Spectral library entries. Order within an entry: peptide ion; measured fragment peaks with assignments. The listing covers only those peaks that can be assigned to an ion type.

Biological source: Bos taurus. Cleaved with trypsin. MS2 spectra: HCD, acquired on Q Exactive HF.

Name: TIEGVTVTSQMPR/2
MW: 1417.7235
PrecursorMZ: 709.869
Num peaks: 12
175.118 24 y1
187.144 100 a2
215.139 51 b2
258.146 18 internal GVT
272.171 23 y2
286.140 17 internal EGV
401.203 19 b4
719.348 45 y6
818.412 38 y7
919.471 73 y8
1075.553 23 y10
1204.592 29 y11
Match probability: 99%

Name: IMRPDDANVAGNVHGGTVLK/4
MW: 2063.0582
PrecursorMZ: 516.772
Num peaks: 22
147.113 96 y1
217.137 47 a2
240.135 14 internal GTV-H2O
243.108 31 internal AGN
258.146 16 internal GTV
260.198 43 y2
342.179 12 internal NVAG
457.214 19 b8++
491.278 31 y10++
491.780 31 y10++ isotope
526.796 78 y11++
574.359 50 y6
613.318 15 b5
711.419 77 y7
728.340 100 b6
775.389 14 y16-NH3++
799.374 62 b7
810.480 16 y8
885.427 14 a8
913.421 99 b8
981.541 23 y10
1052.577 13 y11
Match probability: 99%